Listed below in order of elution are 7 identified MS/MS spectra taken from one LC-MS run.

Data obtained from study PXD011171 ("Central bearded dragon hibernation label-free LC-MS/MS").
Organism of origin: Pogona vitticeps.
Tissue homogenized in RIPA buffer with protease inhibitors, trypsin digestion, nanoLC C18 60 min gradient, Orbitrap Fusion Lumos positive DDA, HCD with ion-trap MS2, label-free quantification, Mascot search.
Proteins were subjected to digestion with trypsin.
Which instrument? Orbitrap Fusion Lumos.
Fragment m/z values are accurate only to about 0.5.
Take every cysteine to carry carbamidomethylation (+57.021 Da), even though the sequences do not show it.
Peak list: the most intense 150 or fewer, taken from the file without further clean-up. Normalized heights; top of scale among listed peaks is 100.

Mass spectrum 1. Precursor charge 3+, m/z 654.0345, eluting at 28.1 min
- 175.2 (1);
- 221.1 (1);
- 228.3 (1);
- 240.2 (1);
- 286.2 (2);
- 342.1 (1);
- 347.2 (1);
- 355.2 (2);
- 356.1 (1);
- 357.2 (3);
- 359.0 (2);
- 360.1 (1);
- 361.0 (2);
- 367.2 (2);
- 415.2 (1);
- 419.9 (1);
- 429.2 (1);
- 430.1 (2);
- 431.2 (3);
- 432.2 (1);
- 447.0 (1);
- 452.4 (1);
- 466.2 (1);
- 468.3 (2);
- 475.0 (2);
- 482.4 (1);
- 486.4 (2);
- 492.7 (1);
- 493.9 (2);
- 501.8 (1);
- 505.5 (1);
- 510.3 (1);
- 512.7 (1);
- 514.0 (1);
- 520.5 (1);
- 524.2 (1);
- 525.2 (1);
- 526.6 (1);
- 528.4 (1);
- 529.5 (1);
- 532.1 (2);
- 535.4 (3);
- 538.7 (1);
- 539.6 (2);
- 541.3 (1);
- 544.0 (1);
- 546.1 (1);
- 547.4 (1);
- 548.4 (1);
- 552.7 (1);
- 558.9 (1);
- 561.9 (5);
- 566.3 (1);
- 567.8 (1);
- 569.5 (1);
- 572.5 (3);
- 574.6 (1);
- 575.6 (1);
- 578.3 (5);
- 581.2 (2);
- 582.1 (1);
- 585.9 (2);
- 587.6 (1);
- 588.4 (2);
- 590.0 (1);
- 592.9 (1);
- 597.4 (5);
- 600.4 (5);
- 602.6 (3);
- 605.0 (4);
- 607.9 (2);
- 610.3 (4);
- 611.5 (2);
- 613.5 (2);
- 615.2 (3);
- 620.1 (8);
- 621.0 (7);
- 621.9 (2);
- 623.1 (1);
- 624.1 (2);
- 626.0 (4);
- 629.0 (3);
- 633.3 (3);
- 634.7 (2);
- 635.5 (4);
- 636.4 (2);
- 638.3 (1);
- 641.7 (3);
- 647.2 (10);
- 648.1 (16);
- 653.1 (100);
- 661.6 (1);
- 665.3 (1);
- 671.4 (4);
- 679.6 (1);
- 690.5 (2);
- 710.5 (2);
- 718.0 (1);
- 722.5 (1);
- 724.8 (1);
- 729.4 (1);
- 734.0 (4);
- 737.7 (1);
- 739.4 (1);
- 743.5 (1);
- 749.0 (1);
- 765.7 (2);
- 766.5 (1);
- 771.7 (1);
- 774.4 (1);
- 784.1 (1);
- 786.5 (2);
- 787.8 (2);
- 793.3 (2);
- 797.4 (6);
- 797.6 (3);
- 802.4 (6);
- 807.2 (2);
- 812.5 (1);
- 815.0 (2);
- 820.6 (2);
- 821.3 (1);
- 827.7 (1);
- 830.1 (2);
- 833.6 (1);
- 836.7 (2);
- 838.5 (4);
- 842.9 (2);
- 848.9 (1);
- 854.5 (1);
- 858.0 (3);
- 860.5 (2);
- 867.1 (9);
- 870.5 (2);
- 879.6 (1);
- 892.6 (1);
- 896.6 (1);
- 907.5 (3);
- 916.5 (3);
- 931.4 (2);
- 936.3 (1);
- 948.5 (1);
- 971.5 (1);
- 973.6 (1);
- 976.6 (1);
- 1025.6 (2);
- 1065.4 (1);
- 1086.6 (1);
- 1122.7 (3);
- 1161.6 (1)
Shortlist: {"VKEHSEKPPEKPVKAEK": 0.99}
Mass error: +1.4 ppm
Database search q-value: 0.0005
Protein: Microtubule-associated protein 1A isoform X1 (MAP1A, A0ABM5EWX5)
Interpreted peaks: 648.1: p-H2O+++, 867.1: y15++, 802.4: y14++, 578.3: y15+++, 561.9: y10++, 671.4: y6, 734.0: y13++, 838.5: b7, 626.0: y11++, 1122.7: y10, 907.5: b16++, 357.2: b3, 1025.6: y9, 468.3: b8++, 690.5: y12++, 710.5: b6, 931.4: y16++, 743.5: b13++, 228.3: b2, 347.2: y3, 1161.6: b10

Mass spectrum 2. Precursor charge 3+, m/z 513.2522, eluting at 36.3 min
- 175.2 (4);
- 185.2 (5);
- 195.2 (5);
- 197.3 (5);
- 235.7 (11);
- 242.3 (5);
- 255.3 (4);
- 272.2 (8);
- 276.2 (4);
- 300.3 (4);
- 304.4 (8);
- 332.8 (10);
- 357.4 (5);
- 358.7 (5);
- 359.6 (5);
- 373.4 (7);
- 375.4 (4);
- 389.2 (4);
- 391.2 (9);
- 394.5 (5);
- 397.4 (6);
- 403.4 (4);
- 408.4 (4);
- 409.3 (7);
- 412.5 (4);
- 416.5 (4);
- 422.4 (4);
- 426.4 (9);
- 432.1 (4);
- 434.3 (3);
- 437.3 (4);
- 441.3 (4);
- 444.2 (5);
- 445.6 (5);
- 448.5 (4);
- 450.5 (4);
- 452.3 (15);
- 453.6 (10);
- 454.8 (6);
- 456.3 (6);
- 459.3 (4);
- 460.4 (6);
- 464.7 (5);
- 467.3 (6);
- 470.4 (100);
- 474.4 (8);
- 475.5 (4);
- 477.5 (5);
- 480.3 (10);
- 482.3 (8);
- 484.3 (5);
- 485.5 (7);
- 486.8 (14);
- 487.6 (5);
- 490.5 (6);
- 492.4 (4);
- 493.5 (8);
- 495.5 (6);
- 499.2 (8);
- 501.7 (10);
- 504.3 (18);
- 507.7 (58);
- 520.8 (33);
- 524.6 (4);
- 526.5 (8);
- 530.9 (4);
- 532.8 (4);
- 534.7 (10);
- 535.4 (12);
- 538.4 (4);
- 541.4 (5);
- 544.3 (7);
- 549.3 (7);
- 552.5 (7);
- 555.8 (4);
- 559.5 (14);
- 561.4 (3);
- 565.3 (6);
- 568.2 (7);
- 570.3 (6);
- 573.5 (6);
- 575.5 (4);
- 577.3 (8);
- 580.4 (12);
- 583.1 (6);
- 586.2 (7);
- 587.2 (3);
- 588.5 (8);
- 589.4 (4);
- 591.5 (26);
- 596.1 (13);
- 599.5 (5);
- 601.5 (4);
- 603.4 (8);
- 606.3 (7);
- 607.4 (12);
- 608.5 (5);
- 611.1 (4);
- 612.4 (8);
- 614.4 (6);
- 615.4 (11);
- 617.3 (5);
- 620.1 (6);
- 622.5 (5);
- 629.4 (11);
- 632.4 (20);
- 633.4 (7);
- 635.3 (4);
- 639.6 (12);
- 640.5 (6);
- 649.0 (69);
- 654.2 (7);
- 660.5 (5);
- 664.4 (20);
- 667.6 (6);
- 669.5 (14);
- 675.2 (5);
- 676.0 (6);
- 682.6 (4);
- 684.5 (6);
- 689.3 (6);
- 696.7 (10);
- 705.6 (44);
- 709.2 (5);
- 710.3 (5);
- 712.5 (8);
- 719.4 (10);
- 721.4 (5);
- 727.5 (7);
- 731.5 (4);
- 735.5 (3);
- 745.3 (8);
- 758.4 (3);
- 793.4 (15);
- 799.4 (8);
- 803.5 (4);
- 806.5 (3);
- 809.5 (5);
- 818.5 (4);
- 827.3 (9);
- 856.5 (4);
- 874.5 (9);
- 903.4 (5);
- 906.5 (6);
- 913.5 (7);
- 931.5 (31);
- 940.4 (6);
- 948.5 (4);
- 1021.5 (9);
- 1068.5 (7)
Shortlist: {"KIDCDLEGHPTPR": 0.99}
Mass error: -0.5 ppm
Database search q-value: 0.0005
Protein: transketolase (TKTL1, A0A6J0TKD4)
Interpreted peaks: 470.4: y4, 649.0: y11++, 705.6: y12++, 931.5: b8, 591.5: y10++, 664.4: y6, 632.4: b5, 452.3: y4-H2O, 793.4: y7, 607.4: y5, 235.7: y4++, 332.8: y6++, 534.7: b9++, 874.5: b7, 1021.5: y9, 499.2: b4-H2O, 745.3: b6, 304.4: y5++, 272.2: y2, 633.4: b5 M+1, 1068.5: b9, 906.5: y8, 608.5: y5 M+1, 242.3: b2, 175.2: y1

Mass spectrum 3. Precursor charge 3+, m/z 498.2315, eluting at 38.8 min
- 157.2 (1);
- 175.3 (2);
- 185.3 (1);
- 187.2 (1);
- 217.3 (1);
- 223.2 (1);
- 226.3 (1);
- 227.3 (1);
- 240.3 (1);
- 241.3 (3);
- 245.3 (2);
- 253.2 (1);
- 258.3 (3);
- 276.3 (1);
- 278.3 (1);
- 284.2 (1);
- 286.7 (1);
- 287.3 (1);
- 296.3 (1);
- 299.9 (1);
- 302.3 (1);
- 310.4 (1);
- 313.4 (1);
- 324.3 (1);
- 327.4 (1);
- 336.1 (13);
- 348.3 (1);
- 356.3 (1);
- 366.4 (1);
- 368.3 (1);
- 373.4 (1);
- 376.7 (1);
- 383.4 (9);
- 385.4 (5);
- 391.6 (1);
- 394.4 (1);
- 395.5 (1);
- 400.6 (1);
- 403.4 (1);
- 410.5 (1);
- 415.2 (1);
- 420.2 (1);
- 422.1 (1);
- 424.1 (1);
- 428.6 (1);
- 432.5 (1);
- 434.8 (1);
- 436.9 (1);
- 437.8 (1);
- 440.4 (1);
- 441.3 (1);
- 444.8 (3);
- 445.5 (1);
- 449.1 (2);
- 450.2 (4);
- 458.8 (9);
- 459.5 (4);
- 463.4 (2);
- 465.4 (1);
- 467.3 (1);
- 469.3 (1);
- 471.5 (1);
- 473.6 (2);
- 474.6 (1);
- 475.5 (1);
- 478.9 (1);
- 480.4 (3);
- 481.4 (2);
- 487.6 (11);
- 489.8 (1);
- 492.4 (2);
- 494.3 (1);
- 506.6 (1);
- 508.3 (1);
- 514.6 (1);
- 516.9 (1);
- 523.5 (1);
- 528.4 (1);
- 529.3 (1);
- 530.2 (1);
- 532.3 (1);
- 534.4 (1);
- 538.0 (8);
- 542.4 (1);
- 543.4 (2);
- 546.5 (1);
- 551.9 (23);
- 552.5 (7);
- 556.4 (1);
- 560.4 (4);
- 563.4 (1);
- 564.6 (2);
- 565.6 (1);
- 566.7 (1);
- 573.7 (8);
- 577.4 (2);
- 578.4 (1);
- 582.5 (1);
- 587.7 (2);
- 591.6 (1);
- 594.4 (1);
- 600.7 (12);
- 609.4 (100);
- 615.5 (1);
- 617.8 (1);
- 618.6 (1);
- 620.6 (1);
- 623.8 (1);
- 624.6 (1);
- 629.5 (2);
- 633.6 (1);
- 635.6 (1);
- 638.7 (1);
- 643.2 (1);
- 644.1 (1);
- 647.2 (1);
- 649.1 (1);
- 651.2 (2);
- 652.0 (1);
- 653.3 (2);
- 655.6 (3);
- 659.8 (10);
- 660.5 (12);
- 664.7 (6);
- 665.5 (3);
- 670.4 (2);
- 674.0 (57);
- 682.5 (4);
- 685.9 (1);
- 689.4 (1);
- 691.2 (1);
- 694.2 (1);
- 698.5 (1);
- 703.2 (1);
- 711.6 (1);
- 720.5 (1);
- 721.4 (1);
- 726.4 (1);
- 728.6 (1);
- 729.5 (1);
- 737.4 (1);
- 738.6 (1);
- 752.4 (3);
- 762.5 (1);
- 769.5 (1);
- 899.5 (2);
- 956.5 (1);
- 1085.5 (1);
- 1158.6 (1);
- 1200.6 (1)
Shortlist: {"RRQNDVFGEDEQ": 0.99}
Mass error: +1.6 ppm
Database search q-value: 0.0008
Protein: Rab GDP dissociation inhibitor (GDI1, A0A6J0TM46)
Interpreted peaks: 609.4: b10++, 674.0: b11++, 551.9: b9++, 336.1: b5++, 600.7: b10-H2O++ or b10-NH3++, 487.6: b8++, 659.8: y11-H2O++, 458.8: b7++, 385.4: b6++, 752.4: b6-NH3, 670.4: b5, 492.4: p-H2O+++, 653.3: b5-NH3

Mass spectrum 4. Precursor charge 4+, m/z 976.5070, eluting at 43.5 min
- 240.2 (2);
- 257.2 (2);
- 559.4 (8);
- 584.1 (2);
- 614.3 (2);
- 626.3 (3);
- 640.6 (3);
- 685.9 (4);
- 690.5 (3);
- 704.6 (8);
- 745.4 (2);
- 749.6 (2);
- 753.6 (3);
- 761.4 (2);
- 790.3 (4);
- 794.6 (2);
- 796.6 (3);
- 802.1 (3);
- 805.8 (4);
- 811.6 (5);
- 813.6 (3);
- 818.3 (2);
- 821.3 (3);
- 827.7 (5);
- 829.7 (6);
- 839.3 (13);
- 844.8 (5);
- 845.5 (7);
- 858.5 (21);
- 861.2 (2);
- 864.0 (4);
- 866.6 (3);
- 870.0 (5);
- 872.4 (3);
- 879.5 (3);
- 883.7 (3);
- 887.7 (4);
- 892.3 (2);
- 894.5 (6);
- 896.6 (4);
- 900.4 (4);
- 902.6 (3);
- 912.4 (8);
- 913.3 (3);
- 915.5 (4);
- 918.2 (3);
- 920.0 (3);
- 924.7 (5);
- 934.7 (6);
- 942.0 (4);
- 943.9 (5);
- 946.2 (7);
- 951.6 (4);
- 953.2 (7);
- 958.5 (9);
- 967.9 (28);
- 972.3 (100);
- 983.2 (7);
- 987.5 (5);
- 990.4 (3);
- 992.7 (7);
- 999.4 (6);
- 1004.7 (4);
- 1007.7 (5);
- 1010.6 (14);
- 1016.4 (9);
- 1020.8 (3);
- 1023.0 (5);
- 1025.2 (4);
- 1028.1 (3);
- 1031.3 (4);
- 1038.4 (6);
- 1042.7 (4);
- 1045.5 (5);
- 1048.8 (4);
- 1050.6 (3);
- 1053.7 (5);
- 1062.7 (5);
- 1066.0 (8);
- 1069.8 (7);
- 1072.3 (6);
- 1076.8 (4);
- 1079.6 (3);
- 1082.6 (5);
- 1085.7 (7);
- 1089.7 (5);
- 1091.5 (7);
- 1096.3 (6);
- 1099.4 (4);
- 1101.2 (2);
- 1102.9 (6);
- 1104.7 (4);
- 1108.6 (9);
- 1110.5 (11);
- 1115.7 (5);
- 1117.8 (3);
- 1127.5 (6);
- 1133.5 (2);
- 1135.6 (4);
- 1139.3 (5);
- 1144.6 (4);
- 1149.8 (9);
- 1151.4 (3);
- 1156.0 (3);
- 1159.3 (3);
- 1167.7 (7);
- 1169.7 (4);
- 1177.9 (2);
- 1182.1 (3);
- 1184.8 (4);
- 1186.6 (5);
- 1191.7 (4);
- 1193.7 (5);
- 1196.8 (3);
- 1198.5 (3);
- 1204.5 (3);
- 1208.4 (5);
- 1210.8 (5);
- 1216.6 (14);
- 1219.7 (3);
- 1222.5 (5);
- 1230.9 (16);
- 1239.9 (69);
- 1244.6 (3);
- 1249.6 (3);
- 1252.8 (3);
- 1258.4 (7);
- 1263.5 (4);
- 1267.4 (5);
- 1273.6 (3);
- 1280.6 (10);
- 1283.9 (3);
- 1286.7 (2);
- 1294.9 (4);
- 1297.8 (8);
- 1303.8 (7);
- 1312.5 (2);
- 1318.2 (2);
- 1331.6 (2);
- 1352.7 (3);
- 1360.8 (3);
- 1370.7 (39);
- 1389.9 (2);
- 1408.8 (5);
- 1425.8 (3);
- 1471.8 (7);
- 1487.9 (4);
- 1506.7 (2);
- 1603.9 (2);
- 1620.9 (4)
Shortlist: {"QQSINKETPSALKPSITKQQSHTPSTLNPAMPASER": 0.99}
Mass error: +0.8 ppm
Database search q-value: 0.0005
Protein: Ras/Rap GTPase-activating protein SynGAP isoform X1 (SYNGAP1, A0ABM5FCV5)
Interpreted peaks: 972.3: p-H2O++++, 1239.9: y23++, 1370.7: y13, 967.9: b18-H2O++ or y18-H2O++, 858.5: y8, 1230.9: y23-H2O++, 1216.6: b22++ or y34+++, 1280.6: b12-NH3, 1149.8: y32+++, 559.4: y5, 1297.8: b12, 1471.8: y14, 1186.6: y11, 1487.9: y28++, 1273.6: y12, 1425.8: b13, 1352.7: y13-H2O, 761.4: y7, 257.2: b2, 240.2: b2-NH3

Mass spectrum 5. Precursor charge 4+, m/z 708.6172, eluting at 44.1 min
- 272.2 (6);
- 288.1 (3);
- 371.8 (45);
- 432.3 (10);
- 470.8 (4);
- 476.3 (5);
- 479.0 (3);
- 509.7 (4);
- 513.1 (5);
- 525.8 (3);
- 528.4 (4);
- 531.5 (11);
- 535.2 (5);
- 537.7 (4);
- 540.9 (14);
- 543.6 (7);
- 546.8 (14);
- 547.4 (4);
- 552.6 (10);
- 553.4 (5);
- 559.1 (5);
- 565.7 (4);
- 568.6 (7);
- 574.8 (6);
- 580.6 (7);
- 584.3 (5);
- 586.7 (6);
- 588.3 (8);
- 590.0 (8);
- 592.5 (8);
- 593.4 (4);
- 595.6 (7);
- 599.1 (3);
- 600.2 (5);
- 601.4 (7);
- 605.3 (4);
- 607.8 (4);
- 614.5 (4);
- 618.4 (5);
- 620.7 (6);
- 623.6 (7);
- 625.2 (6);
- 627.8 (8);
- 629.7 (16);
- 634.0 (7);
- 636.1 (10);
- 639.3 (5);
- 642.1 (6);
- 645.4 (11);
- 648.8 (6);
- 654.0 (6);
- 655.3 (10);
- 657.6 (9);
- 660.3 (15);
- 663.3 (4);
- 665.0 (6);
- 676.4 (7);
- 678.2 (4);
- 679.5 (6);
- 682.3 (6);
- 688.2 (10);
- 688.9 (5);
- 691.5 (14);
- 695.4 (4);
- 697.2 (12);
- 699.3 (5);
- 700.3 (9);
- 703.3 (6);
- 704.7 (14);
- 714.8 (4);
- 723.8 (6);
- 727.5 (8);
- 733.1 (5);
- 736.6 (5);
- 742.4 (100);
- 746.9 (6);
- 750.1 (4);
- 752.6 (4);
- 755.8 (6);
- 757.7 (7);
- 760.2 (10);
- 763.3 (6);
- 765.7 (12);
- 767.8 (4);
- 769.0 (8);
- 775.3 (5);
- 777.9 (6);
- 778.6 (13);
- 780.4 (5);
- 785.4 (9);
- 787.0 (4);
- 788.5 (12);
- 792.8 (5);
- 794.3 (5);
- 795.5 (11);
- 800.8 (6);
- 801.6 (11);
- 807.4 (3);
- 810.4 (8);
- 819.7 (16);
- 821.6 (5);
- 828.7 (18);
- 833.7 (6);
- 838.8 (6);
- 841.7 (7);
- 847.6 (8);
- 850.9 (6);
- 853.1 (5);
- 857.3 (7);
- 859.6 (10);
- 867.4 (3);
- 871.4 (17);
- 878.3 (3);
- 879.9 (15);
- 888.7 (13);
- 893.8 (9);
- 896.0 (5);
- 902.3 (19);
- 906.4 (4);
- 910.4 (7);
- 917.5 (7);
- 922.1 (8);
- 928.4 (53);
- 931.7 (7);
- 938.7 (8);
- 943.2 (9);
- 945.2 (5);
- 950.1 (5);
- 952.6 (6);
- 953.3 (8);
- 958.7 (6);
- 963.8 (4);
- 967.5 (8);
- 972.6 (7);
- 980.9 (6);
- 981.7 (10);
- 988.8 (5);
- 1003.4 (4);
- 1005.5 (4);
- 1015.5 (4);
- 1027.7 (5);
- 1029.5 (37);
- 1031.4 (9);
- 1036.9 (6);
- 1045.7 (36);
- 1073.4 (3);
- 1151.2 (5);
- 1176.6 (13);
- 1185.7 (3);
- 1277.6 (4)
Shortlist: {"NQVTSPDRMLVVVCGEAGSGKSVITAR": 0.85}
Mass error: -1.1 ppm
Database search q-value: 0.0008
Protein: Uncharacterized protein isoform X1 (LOC110083972, A0A6J0UD75)
Interpreted peaks: 742.4: b7, 371.8: b7++, 1029.5: b9 or b20++, 1045.7: y20++, 902.3: y18++, 697.2: y14++

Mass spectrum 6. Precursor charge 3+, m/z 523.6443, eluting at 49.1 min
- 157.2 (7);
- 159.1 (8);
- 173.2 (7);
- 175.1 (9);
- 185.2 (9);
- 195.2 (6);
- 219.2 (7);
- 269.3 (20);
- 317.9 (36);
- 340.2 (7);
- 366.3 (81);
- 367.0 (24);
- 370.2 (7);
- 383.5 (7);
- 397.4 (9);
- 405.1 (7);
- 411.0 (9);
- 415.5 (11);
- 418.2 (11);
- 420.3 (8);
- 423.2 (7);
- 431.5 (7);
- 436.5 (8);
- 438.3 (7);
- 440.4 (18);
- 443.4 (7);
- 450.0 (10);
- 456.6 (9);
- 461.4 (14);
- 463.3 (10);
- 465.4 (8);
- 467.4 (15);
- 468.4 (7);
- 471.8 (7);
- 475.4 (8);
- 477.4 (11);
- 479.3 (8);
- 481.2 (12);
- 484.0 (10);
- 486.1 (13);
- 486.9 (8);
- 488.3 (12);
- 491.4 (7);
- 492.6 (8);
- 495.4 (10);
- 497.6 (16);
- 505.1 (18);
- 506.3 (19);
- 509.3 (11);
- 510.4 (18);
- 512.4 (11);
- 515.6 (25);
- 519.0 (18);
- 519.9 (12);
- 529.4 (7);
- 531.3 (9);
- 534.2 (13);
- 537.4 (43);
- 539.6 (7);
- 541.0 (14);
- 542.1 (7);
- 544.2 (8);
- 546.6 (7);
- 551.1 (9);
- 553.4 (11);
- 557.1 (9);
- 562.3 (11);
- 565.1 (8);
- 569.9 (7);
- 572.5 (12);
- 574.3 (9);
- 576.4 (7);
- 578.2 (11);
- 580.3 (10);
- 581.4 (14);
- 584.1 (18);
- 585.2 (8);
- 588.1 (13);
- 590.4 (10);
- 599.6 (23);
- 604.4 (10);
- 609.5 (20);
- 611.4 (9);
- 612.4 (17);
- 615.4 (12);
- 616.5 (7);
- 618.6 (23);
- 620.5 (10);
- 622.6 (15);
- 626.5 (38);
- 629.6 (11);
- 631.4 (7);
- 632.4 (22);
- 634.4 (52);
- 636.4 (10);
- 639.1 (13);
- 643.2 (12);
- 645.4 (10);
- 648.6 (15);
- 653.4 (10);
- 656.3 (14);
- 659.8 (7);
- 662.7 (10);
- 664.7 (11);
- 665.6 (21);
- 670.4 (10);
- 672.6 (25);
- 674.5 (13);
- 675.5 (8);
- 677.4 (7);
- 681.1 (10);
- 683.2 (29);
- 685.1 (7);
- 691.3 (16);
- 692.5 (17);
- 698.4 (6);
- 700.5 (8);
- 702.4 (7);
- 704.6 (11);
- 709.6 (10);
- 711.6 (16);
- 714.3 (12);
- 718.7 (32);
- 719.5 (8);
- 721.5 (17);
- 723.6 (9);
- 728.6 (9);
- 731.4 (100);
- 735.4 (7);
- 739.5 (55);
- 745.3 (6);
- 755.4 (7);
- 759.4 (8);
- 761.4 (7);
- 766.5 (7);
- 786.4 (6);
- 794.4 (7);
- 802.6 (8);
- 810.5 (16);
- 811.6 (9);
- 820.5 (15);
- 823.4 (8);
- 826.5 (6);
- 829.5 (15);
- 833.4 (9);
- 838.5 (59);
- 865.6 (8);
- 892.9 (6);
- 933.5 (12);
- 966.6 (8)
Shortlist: {"KTPELGIVPPPPAPR": 0.99}
Mass error: +1.6 ppm
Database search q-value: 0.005
Protein: DENN domain-containing protein 1A isoform X1 (DENND1A, A0A6J0TS66)
Interpreted peaks: 731.4: y7, 366.3: y7++, 838.5: b8, 739.5: b7, 634.4: y6, 537.4: y5, 626.5: b6, 317.9: y6++, 440.4: y4, 175.1: y1, 370.2: b7++, 157.2: y1-H2O, 438.3: b4-H2O

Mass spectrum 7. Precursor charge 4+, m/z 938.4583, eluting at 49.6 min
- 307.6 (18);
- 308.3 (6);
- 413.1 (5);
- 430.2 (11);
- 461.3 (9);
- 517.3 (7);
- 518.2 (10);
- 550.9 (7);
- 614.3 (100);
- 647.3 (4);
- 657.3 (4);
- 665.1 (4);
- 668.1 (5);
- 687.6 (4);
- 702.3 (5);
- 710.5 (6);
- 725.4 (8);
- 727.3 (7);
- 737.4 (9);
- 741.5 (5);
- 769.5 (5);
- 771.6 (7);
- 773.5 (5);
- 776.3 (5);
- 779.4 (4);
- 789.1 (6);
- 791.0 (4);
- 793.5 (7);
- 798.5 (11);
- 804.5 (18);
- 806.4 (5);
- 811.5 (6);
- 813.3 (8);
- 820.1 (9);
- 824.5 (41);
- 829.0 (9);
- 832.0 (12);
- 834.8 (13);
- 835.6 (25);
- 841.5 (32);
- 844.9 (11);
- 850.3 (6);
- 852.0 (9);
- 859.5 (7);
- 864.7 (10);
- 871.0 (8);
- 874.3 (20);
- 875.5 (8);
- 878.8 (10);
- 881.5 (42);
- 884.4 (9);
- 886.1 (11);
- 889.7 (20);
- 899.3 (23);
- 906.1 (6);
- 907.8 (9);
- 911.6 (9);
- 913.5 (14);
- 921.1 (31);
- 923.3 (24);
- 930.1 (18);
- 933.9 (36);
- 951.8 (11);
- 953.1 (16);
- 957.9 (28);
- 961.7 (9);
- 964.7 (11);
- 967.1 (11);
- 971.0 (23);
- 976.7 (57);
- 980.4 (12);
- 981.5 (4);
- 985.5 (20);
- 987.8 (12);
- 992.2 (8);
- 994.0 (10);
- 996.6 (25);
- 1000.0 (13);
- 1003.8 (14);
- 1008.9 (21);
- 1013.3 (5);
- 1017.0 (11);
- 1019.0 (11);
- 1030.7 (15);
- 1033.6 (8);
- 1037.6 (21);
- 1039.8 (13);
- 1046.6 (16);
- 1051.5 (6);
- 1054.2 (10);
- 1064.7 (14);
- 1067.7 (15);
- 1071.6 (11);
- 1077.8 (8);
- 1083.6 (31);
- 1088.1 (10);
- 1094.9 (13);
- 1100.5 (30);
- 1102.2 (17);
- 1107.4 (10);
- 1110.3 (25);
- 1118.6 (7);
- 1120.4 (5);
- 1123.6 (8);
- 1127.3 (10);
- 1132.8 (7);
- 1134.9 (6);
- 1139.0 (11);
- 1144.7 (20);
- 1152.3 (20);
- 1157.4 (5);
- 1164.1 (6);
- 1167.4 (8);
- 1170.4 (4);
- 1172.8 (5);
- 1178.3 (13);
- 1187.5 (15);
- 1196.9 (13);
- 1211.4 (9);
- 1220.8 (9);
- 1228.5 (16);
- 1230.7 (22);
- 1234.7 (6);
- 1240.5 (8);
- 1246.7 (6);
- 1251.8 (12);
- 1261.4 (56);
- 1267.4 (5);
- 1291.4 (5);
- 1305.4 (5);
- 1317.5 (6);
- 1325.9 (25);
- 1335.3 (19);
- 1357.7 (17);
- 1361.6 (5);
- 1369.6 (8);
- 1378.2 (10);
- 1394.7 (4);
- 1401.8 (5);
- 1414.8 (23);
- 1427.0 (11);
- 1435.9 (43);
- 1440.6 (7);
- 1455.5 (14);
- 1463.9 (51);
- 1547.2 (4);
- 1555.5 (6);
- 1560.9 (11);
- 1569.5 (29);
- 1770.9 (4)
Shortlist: {"MSTKSSDHPEPLHTSRINSISSQFSDGPIPSPSAR": 0.99}
Mass error: -0.7 ppm
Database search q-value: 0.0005
Protein: Receptor-type tyrosine-protein phosphatase N2 (PTPRN2, A0ABM5GMW9)
Interpreted peaks: 614.3: y6, 976.7: b27+++, 1261.4: b23++, 1463.9: b27++, 1435.9: b26++, 881.5: y9, 824.5: y8, 933.9: p-H2O++++, 841.5: b23+++, 1083.6: y11, 1100.5: b10, 1569.5: b29++, 996.6: y10, 1110.3: b20++, 1230.7: y12, 1144.7: b21-H2O++ or y32+++, 874.3: b8, 307.6: y6++, 1102.2: y21++ or y31+++, 953.1: b17++, 430.2: y4, 1378.2: b25++, 737.4: b7, 875.5: b8 M+1, 550.9: b10++, 727.3: y7, 517.3: y5, 806.4: y8-H2O